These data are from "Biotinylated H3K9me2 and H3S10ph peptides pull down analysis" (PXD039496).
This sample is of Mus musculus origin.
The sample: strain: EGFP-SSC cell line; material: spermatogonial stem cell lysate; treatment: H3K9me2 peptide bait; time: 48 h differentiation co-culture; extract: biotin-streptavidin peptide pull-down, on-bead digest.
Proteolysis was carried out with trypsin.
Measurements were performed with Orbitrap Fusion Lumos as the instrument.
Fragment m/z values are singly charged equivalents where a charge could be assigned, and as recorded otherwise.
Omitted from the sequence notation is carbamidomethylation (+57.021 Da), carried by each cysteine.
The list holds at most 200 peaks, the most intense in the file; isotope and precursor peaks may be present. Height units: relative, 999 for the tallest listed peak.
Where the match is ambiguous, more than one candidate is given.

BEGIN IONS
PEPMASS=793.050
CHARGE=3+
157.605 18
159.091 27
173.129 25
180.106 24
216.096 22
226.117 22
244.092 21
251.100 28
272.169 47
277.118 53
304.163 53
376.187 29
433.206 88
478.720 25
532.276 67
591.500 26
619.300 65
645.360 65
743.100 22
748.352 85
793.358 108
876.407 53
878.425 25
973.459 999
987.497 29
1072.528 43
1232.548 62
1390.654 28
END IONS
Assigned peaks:
- y5, 619.300
- y6 +E, 748.352
- y7 +Q, 876.407
- y8 +P, 973.459
- y9 +V, 1072.528
- y10 +C, 1232.548
- y12 +SA, 1390.654
- b3 +GVF, 304.163
- b4 +E, 433.206
- b5 +V, 532.276
- b6 +I, 645.360
- b9 +VDQ, 987.497
- y8-NH3++, 478.720
- internal QS, 216.096
- internal PQ, 226.117
- internal DQ, 244.092
- internal FE, 277.118
- internal VFE, 376.187
Sequence: GVFEVIVDQSACVPQESVEER, probability 99%
PTMs: only the fixed ones
Formula: C101H161N27O37S
Calculated mass: 2376.1267 Da
Cleavages seen: 11 of 20
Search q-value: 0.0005
From protein: Ribosomal RNA processing protein 1 homolog B (Rrp1b, Q91YK2)
Residues: 215-235
Residues whose order the peaks leave open: G1-F3, V7-Q9, S10-A11, S17-R21